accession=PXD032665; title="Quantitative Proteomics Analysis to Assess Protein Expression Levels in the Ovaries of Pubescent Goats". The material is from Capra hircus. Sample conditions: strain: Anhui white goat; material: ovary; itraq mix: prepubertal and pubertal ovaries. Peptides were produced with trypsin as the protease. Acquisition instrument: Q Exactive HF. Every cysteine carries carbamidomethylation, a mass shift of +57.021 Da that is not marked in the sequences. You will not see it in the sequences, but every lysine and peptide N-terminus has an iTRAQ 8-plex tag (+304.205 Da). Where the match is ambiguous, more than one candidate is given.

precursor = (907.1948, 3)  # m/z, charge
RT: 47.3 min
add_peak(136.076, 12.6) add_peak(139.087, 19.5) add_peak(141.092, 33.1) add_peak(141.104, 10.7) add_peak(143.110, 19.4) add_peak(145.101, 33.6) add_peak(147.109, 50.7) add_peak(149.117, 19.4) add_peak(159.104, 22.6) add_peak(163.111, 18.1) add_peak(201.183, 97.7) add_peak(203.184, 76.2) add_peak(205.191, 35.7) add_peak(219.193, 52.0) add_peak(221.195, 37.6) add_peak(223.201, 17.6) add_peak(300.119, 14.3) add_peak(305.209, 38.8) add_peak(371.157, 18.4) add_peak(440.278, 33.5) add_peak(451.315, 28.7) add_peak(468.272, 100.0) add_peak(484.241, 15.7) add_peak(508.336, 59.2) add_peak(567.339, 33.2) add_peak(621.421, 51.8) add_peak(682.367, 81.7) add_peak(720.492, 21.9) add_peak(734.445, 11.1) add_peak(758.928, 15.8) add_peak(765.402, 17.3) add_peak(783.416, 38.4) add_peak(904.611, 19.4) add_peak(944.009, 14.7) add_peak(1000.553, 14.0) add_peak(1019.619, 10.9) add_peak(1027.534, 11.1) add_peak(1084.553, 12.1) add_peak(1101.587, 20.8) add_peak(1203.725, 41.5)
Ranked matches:
- YVDTPFGKPSDALVLGK | secure, 99%
Modified residues: only the fixed ones
Elemental formula: C105[13C]21H203N28[15N]3O34
Error: -3.6 ppm
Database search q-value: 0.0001
Stretches of unproven order: P5-F6, P9-D11
Marked peaks:
add_peak(136.076, 12.6) [imm Y] add_peak(139.087, 19.5) [?] add_peak(141.092, 33.1) [?] add_peak(141.104, 10.7) [?] add_peak(143.110, 19.4) [?] add_peak(145.101, 33.6) [?] add_peak(147.109, 50.7) [?] add_peak(149.117, 19.4) [?] add_peak(159.104, 22.6) [?] add_peak(163.111, 18.1) [?] add_peak(201.183, 97.7) [?] add_peak(203.184, 76.2) [?] add_peak(205.191, 35.7) [?] add_peak(219.193, 52.0) [?] add_peak(221.195, 37.6) [?] add_peak(223.201, 17.6) [?] add_peak(300.119, 14.3) [internal PSD] add_peak(305.209, 38.8) [tag ion] add_peak(371.157, 18.4) [?] add_peak(440.278, 33.5) [a1] add_peak(451.315, 28.7) [y1] add_peak(468.272, 100.0) [b1] add_peak(484.241, 15.7) [internal PSDAL] add_peak(508.336, 59.2) [y2] add_peak(567.339, 33.2) [b2] add_peak(621.421, 51.8) [y3] add_peak(682.367, 81.7) [b3] add_peak(720.492, 21.9) [y4] add_peak(734.445, 11.1) [internal PFGK] add_peak(758.928, 15.8) [b8²⁺] add_peak(765.402, 17.3) [b4-H2O] add_peak(783.416, 38.4) [b4] add_peak(904.611, 19.4) [y6] add_peak(944.009, 14.7) [b12²⁺] add_peak(1000.553, 14.0) [b13²⁺] add_peak(1019.619, 10.9) [y14²⁺] add_peak(1027.534, 11.1) [b6] add_peak(1084.553, 12.1) [b7] add_peak(1101.587, 20.8) [?] add_peak(1203.725, 41.5) [y9]